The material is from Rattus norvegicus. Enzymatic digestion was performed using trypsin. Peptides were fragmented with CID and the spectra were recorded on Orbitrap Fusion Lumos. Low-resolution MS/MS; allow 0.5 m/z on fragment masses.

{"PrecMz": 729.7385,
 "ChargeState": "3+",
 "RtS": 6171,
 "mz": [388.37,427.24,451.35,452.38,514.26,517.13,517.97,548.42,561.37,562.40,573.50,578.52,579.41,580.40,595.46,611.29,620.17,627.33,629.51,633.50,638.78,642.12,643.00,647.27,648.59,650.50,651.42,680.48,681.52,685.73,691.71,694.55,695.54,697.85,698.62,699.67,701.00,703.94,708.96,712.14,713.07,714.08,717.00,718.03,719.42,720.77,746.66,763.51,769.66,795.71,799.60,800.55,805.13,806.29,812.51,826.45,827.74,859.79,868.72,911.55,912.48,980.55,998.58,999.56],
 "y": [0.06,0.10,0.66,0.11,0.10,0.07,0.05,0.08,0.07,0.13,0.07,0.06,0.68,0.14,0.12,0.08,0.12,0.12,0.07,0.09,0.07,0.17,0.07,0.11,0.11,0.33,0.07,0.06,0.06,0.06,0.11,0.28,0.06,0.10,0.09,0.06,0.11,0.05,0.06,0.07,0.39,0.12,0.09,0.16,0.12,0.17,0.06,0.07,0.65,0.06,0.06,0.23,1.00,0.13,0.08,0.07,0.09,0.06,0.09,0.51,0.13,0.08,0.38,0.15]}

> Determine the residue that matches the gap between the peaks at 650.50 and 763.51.
It works out to 113.01, which fits leucine or isoleucine (L/I) (residue mass 113.08).

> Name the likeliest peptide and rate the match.
[TMTpro]-LC[Carbamidomethyl]SFVSPAEELAQK[TMTpro], 0.99

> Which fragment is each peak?
451.35 is y1 +K[TMTpro]; 579.41 is y2 +Q; 650.50 is y3 +A; 763.51 is y4 +L; 595.46 is y8++; 812.51 is b4; 911.55 is b5 +V; 998.58 is b6 +S; 548.42 is b7++ +P; 648.59 is b9++ +AE; 713.07 is b10++ +E; 769.66 is b11++ +L; 805.13 is b12++ +A; 562.40 is y2-NH3; 980.55 is b6-H2O; 452.38 is y1 M+1; 580.40 is y2 M+1; 651.42 is y3 M+1; 912.48 is b5 M+1; 999.56 is b6 M+1

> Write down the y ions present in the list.
y1, y2, y3, y4 and y8.

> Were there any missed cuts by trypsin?
It has none.